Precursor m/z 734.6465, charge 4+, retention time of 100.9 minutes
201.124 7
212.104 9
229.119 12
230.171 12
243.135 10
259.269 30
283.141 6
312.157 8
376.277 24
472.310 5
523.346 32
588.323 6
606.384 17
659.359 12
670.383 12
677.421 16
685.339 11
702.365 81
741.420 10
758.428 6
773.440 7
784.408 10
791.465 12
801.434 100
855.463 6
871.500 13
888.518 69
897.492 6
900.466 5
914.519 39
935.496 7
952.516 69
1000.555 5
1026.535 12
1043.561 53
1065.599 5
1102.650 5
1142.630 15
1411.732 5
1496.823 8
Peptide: [Acetyl]-AK[TMT6plex]DDVIEVEGTIVETLPNAM[Oxidation]FK[TMT6plex]
How sure: 0.90
PTMs: acetylation on the N-terminus, a TMT 6/10/11-plex tag on K2, oxidation on M20 and a TMT 6/10/11-plex tag on K22
Elemental formula: C125[13C]8H217N27[15N]2O42S
Monoisotopic mass: 2934.5666 Da
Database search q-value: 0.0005
Species: Bacillus subtilis
Residues whose order the peaks leave open: A1-T15
Labelled peaks: intact tag = 230.171, internal PNA = 283.141, y(1) = 376.277, y(2) = 523.346, internal K[TMT6plex]DD = 588.323, y(3)-CH4SO = 606.384, y(3) = 670.383, y(4)-CH4SO = 677.421, y(4) = 741.420, y(5)-CH4SO = 791.465, y(5) = 855.463, y(6)-CH4SO = 888.518, y(6)-NH3 = 935.496, y(6) = 952.516, y(7) = 1065.599, y(8)-CH4SO = 1102.650, b(11)-NH3 = 1411.732

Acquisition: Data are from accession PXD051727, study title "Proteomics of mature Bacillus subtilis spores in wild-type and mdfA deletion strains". The biological material was derived from Bacillus subtilis PY79. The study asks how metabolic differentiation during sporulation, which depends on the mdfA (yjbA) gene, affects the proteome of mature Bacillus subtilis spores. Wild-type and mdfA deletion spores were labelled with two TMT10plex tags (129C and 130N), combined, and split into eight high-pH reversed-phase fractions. The sample: strain: PY79; material: mature spores; extract: high pH reversed-phase peptide fraction; fraction: 3. Digestion: trypsin. Run on Orbitrap Fusion.